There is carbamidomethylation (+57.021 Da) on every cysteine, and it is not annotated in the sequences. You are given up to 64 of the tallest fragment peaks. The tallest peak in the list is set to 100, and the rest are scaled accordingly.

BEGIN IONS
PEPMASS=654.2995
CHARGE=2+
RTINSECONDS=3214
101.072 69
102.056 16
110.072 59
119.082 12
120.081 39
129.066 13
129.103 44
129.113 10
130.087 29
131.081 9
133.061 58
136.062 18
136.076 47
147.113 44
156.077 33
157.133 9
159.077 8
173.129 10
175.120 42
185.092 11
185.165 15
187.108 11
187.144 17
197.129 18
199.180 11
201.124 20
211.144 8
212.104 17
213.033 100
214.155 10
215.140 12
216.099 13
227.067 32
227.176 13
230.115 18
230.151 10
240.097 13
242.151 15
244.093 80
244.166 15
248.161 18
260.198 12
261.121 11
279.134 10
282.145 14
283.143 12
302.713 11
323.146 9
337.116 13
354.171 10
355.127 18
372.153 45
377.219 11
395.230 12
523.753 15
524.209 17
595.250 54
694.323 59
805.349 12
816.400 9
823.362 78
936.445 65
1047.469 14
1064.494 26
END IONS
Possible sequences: not identified

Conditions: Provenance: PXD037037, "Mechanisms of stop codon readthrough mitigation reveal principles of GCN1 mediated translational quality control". Species listed for the study: Caenorhabditis elegans and Homo sapiens. Proteins were subjected to digestion with trypsin. Spectra from Q Exactive HF, fragmentation method HCD.